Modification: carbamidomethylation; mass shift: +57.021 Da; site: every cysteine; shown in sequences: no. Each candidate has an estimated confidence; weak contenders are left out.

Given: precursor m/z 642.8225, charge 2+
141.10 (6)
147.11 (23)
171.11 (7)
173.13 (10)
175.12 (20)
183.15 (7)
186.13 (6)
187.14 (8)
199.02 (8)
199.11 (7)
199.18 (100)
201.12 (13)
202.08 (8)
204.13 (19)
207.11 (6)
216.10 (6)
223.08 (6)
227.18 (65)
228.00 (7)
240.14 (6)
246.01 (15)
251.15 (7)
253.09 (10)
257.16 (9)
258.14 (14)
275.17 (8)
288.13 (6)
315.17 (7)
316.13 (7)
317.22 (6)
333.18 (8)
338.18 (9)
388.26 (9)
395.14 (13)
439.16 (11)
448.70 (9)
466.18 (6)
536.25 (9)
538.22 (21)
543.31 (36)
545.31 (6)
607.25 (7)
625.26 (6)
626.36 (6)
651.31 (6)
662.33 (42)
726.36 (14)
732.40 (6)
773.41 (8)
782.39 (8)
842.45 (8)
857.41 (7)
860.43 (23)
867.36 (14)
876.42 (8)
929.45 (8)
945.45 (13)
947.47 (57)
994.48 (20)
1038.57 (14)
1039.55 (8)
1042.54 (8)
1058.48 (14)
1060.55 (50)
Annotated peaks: y1 +R 175.12, y2 +Y 338.18, y5 +M(ox)LQ 726.36, y6 +M 857.41, y8 +SN 1058.48, b2 +LL 227.18, b8 947.47, y8-CH4SO 994.48, b8-H2O 929.45, a2 199.18, int(LSN) 315.17
Peptide matches: {"LLSNMM(ox)LQYR": "85%", "other": "15%"}
Theoretical neutral mass: 1283.6366 Da | Precursor mass error: -4.8 ppm | Cleavages seen: 5 of 9 | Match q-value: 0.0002 | Protein match: Proteasome subunit beta type-8 (Psmb8, P28064) | Residues: 154-163 | Taxon: Rattus norvegicus

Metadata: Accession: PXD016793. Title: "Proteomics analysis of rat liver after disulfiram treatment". Sample: Rattus norvegicus. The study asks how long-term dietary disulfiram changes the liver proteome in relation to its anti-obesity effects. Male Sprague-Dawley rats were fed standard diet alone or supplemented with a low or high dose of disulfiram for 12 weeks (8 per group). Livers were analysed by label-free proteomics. Recorded for this sample: strain: Sprague-Dawley; material: liver; treatment: disulfiram; dose: 100 mg/kg body weight; medium: standard diet; time: 12 weeks. The peptides come from proteins digested with trypsin. Peptides were fragmented with HCD and the spectra were recorded on Q Exactive.